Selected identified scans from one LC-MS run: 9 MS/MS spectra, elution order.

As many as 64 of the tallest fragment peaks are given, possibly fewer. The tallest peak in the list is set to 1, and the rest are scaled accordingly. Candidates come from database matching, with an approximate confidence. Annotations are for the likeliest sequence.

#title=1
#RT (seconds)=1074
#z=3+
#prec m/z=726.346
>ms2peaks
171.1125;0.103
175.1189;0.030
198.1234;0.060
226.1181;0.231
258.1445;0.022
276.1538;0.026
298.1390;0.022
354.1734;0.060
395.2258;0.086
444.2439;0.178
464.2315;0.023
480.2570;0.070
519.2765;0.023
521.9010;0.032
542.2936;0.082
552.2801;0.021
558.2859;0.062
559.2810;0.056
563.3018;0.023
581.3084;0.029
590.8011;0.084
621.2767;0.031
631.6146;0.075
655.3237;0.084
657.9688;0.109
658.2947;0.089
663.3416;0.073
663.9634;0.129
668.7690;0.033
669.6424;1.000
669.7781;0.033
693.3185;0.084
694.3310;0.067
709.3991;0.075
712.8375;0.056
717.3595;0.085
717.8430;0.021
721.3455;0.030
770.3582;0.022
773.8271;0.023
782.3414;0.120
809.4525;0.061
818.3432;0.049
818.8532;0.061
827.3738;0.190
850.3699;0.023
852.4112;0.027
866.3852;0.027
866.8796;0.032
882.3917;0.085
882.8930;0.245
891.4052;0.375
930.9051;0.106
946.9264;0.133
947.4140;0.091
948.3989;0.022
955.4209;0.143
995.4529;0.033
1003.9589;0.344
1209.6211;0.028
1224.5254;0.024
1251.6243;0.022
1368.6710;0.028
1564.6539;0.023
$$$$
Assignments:
  276.1538 y2
  444.2439 y4
  558.2859 y5
  590.8011 y10²⁺
  655.3237 y11²⁺
  712.8375 y12²⁺
  770.3582 y13²⁺
  827.3738 y14²⁺
  891.4052 y15²⁺
  955.4209 y16²⁺
  1003.9589 y17²⁺
  669.6424 y17³⁺
  693.3185 y18³⁺
  171.1125 b2
  258.1445 y2-H2O
  818.8532 y14-NH3²⁺
  882.3917 y15-H2O²⁺
  882.8930 y15-NH3²⁺
  946.9264 y16-NH3²⁺
  995.4529 y17-NH3²⁺
  850.3699 b8-H2O
  298.1390 int(PAE)
  354.1734 int(PQQ)
Call: VAPQQNDDESREHINPAEK (99%)
Matched intensity: 60%
Bonds covered: 12 of 18

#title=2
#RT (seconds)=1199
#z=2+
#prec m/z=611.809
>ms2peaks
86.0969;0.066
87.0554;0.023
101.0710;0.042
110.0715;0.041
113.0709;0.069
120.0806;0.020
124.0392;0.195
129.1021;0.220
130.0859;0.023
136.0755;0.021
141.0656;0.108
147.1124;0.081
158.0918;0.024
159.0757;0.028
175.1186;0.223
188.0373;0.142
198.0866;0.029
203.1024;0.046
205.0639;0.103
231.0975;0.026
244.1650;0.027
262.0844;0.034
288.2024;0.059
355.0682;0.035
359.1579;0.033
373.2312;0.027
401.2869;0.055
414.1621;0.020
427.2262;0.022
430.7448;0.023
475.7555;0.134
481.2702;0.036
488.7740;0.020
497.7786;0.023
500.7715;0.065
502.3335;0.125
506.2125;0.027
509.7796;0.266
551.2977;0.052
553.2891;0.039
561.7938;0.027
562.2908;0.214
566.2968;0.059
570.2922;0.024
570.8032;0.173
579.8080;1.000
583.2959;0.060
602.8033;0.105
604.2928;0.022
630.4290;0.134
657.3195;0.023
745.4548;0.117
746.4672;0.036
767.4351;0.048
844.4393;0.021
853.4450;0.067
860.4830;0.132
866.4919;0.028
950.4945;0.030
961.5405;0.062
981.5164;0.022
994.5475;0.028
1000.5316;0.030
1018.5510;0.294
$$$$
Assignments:
  175.1186 y1
  288.2024 y2
  401.2869 y3
  502.3335 y4
  630.4290 y5
  745.4548 y6
  373.2312 y6²⁺
  860.4830 y7
  430.7448 y7²⁺
  481.2702 y8²⁺
  1018.5510 y9
  509.7796 y9²⁺
  583.2959 y10²⁺
  205.0639 b2
  262.0844 b3
  158.0918 y1-NH3
  1000.5316 y9-H2O
  500.7715 y9-H2O²⁺
  551.2977 y10-CH4SO²⁺
  141.0656 b2-CH4SO
  198.0866 b3-CH4SO
  414.1621 b5-CH4SO
  579.8080 precursor-CH4SO²⁺
  602.8033 precursor-H2O²⁺
  359.1579 int(DDK)
  86.0969 imm(L/I)
Call: GM[Oxidation]GTDDKTLIR (99%)
Matched intensity: 60%
Bonds covered: 10 of 10

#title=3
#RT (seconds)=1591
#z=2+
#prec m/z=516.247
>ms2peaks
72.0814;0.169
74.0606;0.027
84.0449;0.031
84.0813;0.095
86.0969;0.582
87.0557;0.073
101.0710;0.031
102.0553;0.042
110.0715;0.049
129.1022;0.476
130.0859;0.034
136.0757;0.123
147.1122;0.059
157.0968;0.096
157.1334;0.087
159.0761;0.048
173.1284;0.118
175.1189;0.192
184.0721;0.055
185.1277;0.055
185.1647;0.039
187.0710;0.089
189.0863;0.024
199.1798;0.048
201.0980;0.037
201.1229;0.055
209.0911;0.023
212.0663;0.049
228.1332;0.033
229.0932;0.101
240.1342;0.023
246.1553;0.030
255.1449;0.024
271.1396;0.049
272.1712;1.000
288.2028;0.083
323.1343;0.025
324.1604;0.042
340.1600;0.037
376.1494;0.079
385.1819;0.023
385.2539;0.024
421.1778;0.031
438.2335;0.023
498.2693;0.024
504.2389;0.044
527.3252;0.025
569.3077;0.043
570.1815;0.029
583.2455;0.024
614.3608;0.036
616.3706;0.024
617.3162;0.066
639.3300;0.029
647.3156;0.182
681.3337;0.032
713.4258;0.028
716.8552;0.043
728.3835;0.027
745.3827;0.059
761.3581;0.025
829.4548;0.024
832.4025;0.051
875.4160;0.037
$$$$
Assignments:
  175.1189 y1
  272.1712 y2
  647.3156 y5
  324.1604 y5²⁺
  761.3581 y6
  157.0968 b2
  271.1396 b3
  385.1819 b4
  255.1449 y2-NH3
  129.1022 a2
  201.0980 int(NN-CO)
  229.0932 int(NN)
  376.1494 int(PYD)
  72.0814 imm(V)
  87.0557 imm(N)
  136.0757 imm(Y)
Call: GVNNPYDPR (99%)
Matched intensity: 51%
Bonds covered: 5 of 8

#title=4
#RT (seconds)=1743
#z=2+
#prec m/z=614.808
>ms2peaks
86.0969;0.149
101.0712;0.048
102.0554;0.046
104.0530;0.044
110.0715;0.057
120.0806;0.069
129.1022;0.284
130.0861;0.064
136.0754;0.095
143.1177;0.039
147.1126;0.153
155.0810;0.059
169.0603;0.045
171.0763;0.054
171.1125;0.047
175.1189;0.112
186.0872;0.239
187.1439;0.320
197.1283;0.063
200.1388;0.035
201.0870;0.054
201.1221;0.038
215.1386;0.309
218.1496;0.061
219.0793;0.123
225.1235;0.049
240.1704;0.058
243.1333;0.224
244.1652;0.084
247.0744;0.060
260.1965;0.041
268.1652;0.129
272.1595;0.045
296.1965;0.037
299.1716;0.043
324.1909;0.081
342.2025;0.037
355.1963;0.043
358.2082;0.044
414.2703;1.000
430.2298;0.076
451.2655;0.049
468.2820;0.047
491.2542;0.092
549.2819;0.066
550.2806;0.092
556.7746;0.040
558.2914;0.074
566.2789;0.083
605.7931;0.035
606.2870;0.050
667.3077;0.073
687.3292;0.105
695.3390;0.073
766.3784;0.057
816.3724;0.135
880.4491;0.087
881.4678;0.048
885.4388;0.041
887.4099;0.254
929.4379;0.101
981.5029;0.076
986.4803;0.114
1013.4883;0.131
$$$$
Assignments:
  147.1126 y1
  244.1652 y2
  358.2082 y3
  558.2914 y5
  687.3292 y6
  816.3724 y7
  887.4099 y8
  986.4803 y9
  550.2806 y10²⁺
  243.1333 b2
  342.2025 b3
  129.1022 y1-H2O
  130.0861 y1-NH3
  225.1235 b2-H2O
  324.1909 b3-H2O
  102.0554 a1
  215.1386 a2
  606.2870 precursor-NH3²⁺
  86.0969 imm(L/I)
Call: ELVAEEAENPK (90%)
Matched intensity: 36%
Bonds covered: 9 of 10
Looks chimeric with: GQIYVTTTGC[Carbamidomethyl]K (2+, m/z 614.31): b2 186.0872, b3 299.1716, y6 667.3077, y7 766.3784, y8 929.4379

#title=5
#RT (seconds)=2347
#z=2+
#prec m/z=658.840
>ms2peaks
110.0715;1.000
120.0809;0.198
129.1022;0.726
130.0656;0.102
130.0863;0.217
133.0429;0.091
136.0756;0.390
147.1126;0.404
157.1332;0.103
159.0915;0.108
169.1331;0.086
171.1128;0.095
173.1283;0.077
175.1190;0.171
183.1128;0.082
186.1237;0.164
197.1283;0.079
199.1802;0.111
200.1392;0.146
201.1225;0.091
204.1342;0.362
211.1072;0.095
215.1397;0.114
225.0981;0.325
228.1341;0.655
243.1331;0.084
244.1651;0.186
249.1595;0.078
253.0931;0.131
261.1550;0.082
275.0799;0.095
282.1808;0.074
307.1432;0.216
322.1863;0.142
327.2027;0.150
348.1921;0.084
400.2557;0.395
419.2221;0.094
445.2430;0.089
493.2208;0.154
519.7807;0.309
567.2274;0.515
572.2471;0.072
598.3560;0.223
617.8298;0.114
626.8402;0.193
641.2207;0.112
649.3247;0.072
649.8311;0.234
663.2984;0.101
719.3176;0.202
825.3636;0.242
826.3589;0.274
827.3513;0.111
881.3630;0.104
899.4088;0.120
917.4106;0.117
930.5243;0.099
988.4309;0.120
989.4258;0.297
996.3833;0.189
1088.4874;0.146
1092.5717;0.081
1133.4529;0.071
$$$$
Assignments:
  147.1126 y1
  204.1342 y2
  400.2557 y4
  598.3560 y6
  1092.5717 y10
  225.0981 b2
  572.2471 b5
  719.3176 b6
  917.4106 b8
  129.1022 y1-H2O
  130.0863 y1-NH3
  186.1237 y2-H2O
  899.4088 b8-H2O
  626.8402 precursor-CH4SO²⁺
  649.8311 precursor-H2O²⁺
  110.0715 imm(H)
  120.0809 imm(F)
Call: HSSM[Oxidation]LFPTPVGK (99%)
Matched intensity: 41%
Bonds covered: 6 of 11
Looks chimeric with: ALHDC[Carbamidomethyl]IDWC[Carbamidomethyl]K (2+, m/z 659.29): y2 307.1432, b3 322.1863, y3 493.2208, y6 881.3630, y8 1133.4529

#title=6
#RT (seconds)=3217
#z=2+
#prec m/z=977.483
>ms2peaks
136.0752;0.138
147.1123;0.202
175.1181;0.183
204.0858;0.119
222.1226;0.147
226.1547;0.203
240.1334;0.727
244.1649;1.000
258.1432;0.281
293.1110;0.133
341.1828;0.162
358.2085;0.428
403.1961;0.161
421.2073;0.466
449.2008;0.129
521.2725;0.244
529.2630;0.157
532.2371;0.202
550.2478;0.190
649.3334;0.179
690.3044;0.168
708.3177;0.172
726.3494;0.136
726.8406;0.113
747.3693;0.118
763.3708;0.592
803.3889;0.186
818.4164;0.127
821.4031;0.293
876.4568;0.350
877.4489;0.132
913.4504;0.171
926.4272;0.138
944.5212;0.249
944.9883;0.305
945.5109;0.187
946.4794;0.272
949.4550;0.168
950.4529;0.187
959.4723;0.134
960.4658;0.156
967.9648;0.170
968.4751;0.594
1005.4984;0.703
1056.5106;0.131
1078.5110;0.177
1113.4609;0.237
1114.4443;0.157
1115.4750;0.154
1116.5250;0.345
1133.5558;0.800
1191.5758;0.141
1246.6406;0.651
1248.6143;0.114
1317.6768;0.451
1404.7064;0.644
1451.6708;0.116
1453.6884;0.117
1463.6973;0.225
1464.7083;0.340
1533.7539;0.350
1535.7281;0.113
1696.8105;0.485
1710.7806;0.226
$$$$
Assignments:
  147.1123 y1
  244.1649 y2
  358.2085 y3
  521.2725 y4
  649.3334 y5
  763.3708 y6
  876.4568 y7
  1005.4984 y8
  1133.5558 y9
  1246.6406 y10
  1317.6768 y11
  1404.7064 y12
  1533.7539 y13
  1696.8105 y14
  258.1432 b2
  421.2073 b3
  550.2478 b4
  708.3177 b6
  821.4031 b7
  949.4550 b8
  1078.5110 b9
  1191.5758 b10
  1710.7806 b14
  226.1547 y2-H2O
  341.1828 y3-NH3
  1116.5250 y9-NH3
  240.1334 b2-H2O
  403.1961 b3-H2O
  532.2371 b4-H2O
  690.3044 b6-H2O
  803.3889 b7-H2O
  968.4751 precursor-H2O²⁺
  293.1110 int(YE)
  136.0752 imm(Y)
  950.4529 b8 isotope
Call: EKYESALQEINQYNPK (99%)
Matched intensity: 72%
Bonds covered: 14 of 15

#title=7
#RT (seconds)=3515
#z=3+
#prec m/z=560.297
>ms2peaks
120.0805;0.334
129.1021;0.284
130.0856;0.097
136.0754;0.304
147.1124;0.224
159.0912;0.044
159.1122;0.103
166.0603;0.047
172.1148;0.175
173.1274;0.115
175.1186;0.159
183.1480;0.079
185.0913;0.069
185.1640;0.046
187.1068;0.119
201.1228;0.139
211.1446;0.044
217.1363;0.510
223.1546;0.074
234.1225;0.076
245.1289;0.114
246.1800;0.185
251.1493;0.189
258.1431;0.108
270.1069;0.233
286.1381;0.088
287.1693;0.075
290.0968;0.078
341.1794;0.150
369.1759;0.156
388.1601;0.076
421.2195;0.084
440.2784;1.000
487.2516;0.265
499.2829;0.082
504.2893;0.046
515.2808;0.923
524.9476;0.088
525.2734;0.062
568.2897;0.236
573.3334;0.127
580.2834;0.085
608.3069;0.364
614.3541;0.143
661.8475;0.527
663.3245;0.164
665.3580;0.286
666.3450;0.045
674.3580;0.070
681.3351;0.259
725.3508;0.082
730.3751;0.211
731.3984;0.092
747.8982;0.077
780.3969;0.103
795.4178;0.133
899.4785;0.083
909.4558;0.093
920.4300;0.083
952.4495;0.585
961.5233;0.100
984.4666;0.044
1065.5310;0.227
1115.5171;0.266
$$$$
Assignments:
  147.1124 y1
  246.1800 y2
  515.2808 y5
  258.1431 y5²⁺
  614.3541 y6
  899.4785 y9
  580.2834 b4
  681.3351 b5
  780.3969 b6
  952.4495 b8
  1065.5310 b9
  129.1021 y1-H2O
  130.0856 y1-NH3
  663.3245 b5-H2O
  270.1069 int(PGD)
  286.1381 int(GDL)
  369.1759 int(VPGD)
  136.0754 imm(Y)
Call: RPYYTVGDLVPGDVK (99%)
Matched intensity: 37%
Bonds covered: 8 of 14

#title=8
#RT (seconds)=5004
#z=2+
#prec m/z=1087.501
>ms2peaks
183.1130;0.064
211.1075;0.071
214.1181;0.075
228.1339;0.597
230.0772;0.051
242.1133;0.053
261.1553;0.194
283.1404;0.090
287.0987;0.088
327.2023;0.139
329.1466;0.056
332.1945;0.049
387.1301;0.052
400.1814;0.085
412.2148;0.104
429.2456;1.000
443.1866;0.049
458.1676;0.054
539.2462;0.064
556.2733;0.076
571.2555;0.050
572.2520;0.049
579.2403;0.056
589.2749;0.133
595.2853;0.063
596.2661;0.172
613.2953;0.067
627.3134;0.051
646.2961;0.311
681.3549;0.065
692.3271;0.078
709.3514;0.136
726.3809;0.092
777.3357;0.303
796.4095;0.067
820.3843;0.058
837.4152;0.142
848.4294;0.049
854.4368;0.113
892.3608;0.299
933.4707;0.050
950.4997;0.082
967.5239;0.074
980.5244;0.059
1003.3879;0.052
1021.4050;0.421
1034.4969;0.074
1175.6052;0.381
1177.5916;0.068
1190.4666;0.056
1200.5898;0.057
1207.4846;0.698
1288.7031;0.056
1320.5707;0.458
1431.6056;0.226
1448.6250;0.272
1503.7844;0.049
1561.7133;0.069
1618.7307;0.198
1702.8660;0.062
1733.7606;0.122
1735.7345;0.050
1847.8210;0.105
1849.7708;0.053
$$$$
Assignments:
  261.1553 y2
  332.1945 y3
  429.2456 y4
  589.2749 y5
  646.2961 y6
  777.3357 y7
  892.3608 y8
  1021.4050 y9
  1207.4846 y10
  1320.5707 y11
  1448.6250 y12
  1561.7133 y13
  1618.7307 y14
  1733.7606 y15
  1847.8210 y16
  228.1339 b2
  327.2023 b3
  556.2733 b5
  613.2953 b6
  726.3809 b7
  854.4368 b8
  967.5239 b9
  412.2148 y4-NH3
  572.2520 y5-NH3
  1003.3879 y9-H2O
  1190.4666 y10-NH3
  1431.6056 y12-NH3
  211.1075 b2-NH3
  539.2462 b5-NH3
  595.2853 b6-H2O
  596.2661 b6-NH3
  709.3514 b7-NH3
  837.4152 b8-NH3
  950.4997 b9-NH3
  214.1181 int(NV)
  230.0772 int(ND)
  283.1404 int(PAN)
  287.0987 int(NDG)
  329.1466 int(VND)
  400.1814 int(NDGL)
  443.1866 int(NVND)
Call: LNVNDGLQLWEDMGC[Carbamidomethyl]PANK (99%)
Matched intensity: 82%
Bonds covered: 16 of 18

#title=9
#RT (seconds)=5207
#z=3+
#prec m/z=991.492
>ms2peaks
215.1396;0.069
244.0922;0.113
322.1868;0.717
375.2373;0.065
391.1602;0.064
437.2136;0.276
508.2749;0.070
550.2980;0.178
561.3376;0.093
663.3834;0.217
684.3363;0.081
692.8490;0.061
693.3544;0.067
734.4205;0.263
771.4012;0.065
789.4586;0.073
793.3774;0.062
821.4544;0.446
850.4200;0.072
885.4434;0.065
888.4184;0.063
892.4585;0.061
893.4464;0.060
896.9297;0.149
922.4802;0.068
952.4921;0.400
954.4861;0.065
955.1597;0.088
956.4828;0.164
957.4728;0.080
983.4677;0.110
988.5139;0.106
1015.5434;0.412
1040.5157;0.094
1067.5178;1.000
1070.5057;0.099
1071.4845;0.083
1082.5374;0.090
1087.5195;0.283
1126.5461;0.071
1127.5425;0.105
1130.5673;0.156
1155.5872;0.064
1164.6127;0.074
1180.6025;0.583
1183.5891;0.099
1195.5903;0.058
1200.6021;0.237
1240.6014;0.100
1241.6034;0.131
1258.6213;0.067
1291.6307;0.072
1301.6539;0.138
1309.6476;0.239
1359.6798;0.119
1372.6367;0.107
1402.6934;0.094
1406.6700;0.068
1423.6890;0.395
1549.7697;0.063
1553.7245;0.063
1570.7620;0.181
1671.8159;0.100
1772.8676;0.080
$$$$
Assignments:
  322.1868 y2
  437.2136 y3
  550.2980 y4
  663.3834 y5
  734.4205 y6
  821.4544 y7
  952.4921 y8
  1067.5178 y9
  1180.6025 y10
  1309.6476 y11
  1423.6890 y12
  1570.7620 y13
  1671.8159 y14
  1772.8676 y15
  771.4012 b7
  885.4434 b8
  956.4828 b9
  1087.5195 b10
  1200.6021 b11
  1301.6539 b12
  1402.6934 b13
  1549.7697 b14
  896.9297 b16²⁺
  1291.6307 y11-H2O
  1406.6700 y12-NH3
  1553.7245 y13-NH3
  1070.5057 b10-NH3
  1183.5891 b11-NH3
  692.8490 b13-H2O²⁺
  888.4184 b16-NH3²⁺
  215.1396 int(LT)
  244.0922 int(NE)
  391.1602 int(FNE)
  693.3544 b13-H2O²⁺ isotope
Call: LKDAQNTNAMLTTFNEIDMSALIDFR (99%)
Matched intensity: 71%
Bonds covered: 18 of 25

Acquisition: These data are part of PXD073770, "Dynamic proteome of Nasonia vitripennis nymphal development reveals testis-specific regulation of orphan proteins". The material is from Nasonia vitripennis. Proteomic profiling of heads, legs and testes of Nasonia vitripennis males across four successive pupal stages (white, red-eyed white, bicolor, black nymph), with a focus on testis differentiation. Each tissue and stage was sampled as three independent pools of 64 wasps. The protein sample was treated with trypsin for digestion. Mass spectrometer: Q Exactive HF.